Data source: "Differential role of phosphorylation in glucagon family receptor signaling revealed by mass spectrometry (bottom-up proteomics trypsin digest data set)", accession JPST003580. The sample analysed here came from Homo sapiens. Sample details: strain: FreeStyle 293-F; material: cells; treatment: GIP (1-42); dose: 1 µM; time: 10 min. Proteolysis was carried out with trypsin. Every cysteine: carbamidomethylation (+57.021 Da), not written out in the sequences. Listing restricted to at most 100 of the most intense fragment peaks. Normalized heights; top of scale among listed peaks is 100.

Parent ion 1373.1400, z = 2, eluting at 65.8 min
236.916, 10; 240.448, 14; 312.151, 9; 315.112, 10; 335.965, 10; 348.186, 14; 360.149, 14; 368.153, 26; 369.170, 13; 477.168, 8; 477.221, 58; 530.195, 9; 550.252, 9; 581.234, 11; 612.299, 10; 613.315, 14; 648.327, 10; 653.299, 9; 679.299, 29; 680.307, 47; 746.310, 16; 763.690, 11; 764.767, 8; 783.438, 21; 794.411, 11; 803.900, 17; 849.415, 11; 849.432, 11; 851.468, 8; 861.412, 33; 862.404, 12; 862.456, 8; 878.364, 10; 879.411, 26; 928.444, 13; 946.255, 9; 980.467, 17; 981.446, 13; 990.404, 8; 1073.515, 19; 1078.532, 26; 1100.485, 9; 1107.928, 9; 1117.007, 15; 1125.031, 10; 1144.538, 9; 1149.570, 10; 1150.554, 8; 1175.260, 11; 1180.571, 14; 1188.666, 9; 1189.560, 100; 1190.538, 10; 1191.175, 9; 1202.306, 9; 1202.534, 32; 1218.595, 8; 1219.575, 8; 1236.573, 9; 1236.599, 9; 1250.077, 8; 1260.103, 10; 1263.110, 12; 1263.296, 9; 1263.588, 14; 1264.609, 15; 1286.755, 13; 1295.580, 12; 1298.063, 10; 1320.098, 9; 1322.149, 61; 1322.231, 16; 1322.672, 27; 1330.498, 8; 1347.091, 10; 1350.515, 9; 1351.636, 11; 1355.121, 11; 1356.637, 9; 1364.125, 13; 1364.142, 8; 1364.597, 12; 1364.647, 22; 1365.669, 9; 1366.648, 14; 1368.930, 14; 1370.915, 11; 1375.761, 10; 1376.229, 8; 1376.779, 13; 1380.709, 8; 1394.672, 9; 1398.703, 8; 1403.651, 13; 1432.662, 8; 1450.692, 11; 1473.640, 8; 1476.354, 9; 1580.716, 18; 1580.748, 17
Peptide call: no peptide assigned
Neutral mass: 2744.265 Da